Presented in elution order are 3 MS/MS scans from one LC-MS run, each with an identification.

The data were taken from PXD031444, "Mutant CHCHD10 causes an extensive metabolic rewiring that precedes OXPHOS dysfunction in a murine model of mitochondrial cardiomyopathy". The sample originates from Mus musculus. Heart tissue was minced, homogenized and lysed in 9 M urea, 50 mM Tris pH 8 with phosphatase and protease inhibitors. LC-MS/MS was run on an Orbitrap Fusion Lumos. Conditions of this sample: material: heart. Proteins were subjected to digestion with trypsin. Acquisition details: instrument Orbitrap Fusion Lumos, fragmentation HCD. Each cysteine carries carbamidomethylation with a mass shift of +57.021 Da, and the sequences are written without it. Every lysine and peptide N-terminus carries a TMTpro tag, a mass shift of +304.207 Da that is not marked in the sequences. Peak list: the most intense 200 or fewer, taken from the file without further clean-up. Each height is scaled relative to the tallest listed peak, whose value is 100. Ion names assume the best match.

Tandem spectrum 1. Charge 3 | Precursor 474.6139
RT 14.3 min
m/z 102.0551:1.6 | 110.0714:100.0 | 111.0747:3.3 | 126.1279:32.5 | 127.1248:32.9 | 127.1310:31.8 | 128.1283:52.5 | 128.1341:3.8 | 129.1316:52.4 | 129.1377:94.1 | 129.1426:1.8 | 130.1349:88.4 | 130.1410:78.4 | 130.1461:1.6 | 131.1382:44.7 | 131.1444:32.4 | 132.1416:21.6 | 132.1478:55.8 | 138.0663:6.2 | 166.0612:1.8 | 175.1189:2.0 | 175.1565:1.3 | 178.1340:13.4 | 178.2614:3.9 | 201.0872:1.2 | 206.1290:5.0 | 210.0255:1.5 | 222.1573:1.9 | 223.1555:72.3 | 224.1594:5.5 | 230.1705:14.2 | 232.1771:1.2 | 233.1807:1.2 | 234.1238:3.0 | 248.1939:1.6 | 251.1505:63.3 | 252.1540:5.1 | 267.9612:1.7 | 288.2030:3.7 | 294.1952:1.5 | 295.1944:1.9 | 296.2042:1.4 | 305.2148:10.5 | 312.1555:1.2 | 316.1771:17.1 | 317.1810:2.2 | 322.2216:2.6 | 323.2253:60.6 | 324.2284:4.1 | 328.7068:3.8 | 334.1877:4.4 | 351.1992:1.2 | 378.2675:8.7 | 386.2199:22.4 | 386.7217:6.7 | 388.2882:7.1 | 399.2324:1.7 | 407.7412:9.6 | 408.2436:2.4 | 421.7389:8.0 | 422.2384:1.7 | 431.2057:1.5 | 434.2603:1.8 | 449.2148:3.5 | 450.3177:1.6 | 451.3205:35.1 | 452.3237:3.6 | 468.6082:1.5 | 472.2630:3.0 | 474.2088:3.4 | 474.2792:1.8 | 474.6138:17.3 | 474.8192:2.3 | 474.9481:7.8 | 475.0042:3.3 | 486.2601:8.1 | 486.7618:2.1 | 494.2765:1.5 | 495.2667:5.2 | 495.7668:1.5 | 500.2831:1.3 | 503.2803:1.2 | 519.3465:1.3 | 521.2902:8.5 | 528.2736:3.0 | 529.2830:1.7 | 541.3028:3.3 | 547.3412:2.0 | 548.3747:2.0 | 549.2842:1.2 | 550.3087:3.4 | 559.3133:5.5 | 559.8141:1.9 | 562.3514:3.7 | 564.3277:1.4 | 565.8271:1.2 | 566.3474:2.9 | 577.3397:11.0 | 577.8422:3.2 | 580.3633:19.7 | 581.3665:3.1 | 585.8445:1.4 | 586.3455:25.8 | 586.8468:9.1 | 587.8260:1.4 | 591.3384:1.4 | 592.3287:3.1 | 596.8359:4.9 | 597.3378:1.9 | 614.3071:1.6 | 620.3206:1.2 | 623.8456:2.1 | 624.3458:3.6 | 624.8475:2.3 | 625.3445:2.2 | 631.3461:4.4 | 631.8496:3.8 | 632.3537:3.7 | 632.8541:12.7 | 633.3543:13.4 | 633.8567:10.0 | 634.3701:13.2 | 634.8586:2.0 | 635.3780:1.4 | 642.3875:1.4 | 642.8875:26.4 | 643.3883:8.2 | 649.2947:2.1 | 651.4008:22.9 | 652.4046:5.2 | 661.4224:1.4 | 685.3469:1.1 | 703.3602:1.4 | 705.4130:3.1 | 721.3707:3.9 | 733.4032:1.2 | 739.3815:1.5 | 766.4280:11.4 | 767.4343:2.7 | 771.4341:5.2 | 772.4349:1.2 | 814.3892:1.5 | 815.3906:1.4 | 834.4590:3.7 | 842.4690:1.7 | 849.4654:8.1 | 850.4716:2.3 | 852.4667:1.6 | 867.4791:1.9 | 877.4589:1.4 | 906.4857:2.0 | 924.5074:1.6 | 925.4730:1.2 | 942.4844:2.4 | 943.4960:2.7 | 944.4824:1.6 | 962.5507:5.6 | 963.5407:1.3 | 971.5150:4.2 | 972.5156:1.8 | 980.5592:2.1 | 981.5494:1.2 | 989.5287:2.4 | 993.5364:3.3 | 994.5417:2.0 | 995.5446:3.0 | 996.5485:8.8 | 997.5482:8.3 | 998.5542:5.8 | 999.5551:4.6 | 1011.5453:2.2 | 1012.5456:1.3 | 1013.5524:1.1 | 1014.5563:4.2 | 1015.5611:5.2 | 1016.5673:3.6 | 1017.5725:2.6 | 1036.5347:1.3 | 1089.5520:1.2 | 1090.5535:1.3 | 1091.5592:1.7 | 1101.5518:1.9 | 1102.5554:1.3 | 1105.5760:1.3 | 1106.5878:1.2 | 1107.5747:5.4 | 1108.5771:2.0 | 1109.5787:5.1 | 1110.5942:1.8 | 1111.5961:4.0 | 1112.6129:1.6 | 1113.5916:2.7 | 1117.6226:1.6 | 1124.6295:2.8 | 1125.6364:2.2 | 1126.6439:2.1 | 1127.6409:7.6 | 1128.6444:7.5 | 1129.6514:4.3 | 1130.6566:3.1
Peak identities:
- 451.3205: y1 +K
- 580.3633: y2 +E
- 651.4008: y3 +A
- 434.2603: b1 +E
- 547.3412: b2 +L
- 771.4341: b4 +HS
- 386.2199: b4(2+)
- 842.4690: b5 +A
- 421.7389: b5(2+)
- 971.5150: b6 +E
- 486.2601: b6(2+)
- 562.3514: y2-H2O
- 634.3701: y3-NH3
- 519.3465: a2
- 468.6082: precursor-H2O(3+)
- 474.6138: precursor(3+)
- 102.0551: imm. E
- 110.0714: imm. H
- 305.2148: tag ion
- 126.1279: reporter ion
- 127.1248: reporter ion
- 127.1310: reporter ion
- 128.1283: reporter ion
- 128.1341: reporter ion
- 129.1316: reporter ion
- 129.1377: reporter ion
- 129.1426: reporter ion
- 130.1349: reporter ion
- 130.1410: reporter ion
- 130.1461: reporter ion
- 131.1382: reporter ion
- 131.1444: reporter ion
- 132.1416: reporter ion
- 132.1478: reporter ion
- 111.0747: imm. H M+1
- 386.7217: b4(2+) M+1
- 422.2384: b5(2+) M+1
- 452.3237: y1 M+1
- 474.9481: precursor(3+) M+1
- 486.7618: b6(2+) M+1
- 581.3665: y2 M+1
- 635.3780: y3-NH3 M+1
- 652.4046: y3 M+1
- 772.4349: b4 M+1
- 972.5156: b6 M+1
Sequence: ELHSAEK [85%]
Chemical formula: C50[13C]14H106N12[15N]4O19; Calculated mass: 1420.8171 Da; Explained intensity: 55%; Bond coverage: 5 of 6

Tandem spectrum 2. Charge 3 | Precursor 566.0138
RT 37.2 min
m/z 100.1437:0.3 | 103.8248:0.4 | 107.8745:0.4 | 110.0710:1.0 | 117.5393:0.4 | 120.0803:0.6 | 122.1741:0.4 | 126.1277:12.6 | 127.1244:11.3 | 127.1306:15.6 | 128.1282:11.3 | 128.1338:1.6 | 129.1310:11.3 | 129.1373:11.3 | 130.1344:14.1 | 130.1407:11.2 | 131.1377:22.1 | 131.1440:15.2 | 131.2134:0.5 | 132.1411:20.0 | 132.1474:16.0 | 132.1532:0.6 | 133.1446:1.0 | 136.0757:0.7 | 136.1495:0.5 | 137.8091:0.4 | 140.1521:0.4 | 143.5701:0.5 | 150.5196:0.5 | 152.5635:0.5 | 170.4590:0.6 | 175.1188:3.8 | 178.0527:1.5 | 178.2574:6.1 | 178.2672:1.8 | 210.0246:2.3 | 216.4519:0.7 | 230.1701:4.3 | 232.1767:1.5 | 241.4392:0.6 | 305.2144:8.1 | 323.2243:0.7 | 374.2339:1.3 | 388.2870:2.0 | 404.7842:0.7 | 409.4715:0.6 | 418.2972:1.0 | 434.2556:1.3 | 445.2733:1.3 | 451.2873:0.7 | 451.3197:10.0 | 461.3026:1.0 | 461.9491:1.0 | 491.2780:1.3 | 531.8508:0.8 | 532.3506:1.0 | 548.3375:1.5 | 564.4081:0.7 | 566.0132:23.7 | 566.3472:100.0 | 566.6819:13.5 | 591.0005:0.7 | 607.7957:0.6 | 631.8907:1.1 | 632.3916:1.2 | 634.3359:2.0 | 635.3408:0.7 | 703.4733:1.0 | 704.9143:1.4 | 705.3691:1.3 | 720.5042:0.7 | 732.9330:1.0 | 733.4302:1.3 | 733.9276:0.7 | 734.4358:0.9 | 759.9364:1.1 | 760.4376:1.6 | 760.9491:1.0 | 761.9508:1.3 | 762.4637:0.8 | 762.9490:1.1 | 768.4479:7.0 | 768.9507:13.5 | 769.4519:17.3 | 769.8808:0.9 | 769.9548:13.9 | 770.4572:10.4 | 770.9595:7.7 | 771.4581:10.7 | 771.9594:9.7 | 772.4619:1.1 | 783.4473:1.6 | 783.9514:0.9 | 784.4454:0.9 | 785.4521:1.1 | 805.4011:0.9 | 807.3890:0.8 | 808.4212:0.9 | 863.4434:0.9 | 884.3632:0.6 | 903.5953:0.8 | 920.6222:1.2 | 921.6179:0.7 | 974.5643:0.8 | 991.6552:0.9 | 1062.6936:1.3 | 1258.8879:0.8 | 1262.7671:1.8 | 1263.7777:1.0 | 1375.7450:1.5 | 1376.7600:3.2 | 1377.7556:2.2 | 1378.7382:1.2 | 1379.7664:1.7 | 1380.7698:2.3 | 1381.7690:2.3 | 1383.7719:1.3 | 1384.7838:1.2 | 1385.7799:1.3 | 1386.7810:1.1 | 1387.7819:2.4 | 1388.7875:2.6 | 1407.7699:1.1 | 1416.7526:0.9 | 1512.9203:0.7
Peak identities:
- 175.1188: y1 +R
- 720.5042: y3 +KI
- 920.6222: y5 +SI
- 991.6552: y6 +A
- 1062.6936: y7 +A
- 531.8508: y7(2+)
- 1262.7671: y9 +AE
- 631.8907: y9(2+)
- 434.2556: b1 +E
- 634.3359: b3 +AE
- 705.3691: b4 +A
- 863.4434: b6 +AS
- 704.9143: b8(2+) +IK
- 703.4733: y3-NH3
- 903.5953: y5-NH3
- 566.0132: precursor(3+)
- 305.2144: tag ion
- 126.1277: reporter ion
- 127.1244: reporter ion
- 127.1306: reporter ion
- 128.1282: reporter ion
- 128.1338: reporter ion
- 129.1310: reporter ion
- 129.1373: reporter ion
- 130.1344: reporter ion
- 130.1407: reporter ion
- 131.1377: reporter ion
- 131.1440: reporter ion
- 132.1411: reporter ion
- 132.1474: reporter ion
- 132.1532: reporter ion
- 133.1446: reporter ion
- 532.3506: y7(2+) M+1
- 632.3916: y9(2+) M+1
- 635.3408: b3 M+1
- 921.6179: y5 M+1
- 1263.7777: y9 M+1
Sequence: EAEAASIKIR [90%]
Chemical formula: C62[13C]14H132N16[15N]4O22; Calculated mass: 1695.0176 Da; Explained intensity: 43%; Bond coverage: 8 of 9

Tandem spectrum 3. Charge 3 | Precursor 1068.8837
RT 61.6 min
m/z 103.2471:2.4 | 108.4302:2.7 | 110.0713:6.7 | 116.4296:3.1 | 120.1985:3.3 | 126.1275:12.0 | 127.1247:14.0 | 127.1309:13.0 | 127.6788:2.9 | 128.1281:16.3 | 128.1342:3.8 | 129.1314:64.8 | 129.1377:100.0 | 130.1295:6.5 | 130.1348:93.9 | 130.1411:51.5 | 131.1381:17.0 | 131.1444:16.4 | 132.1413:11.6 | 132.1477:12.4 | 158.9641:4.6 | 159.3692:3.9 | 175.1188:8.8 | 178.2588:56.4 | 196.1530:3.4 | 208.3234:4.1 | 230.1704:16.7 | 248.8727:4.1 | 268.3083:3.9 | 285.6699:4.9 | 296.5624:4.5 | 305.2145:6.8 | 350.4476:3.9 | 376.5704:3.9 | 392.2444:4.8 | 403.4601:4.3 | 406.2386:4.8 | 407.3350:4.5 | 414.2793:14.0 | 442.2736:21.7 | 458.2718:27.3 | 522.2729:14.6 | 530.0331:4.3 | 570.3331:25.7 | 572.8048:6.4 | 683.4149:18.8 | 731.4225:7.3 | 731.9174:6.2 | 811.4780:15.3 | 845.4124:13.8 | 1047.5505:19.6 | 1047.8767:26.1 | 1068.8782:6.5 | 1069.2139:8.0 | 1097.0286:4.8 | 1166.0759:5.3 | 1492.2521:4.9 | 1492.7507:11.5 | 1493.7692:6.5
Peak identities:
- 175.1188: y1 +R
- 522.2729: y4 +SLM(ox)
- 442.2736: b1 +H
- 570.3331: b2 +Q
- 285.6699: b2(2+)
- 683.4149: b3 +I
- 811.4780: b4 +Q
- 406.2386: b4(2+)
- 458.2718: y4-CH4SO
- 845.4124: y8-CH4SO
- 572.8048: b7-H2O(2+)
- 414.2793: a1
- 1047.5505: precursor-CH4SO(3+)
- 1068.8782: precursor(3+)
- 110.0713: imm. H
- 305.2145: tag ion
- 126.1275: reporter ion
- 127.1247: reporter ion
- 127.1309: reporter ion
- 128.1281: reporter ion
- 128.1342: reporter ion
- 129.1314: reporter ion
- 129.1377: reporter ion
- 130.1295: reporter ion
- 130.1348: reporter ion
- 130.1411: reporter ion
- 131.1381: reporter ion
- 131.1444: reporter ion
- 132.1413: reporter ion
- 132.1477: reporter ion
- 1047.8767: precursor-CH4SO(3+) M+1
- 1069.2139: precursor(3+) M+1
Sequence: HQIQSYTCEIDALKGTNDSLM(ox)R [90%]
Chemical formula: C123[13C]14H224N34[15N]4O45S2; Calculated mass: 3203.6200 Da; Explained intensity: 78%; Bond coverage: 6 of 21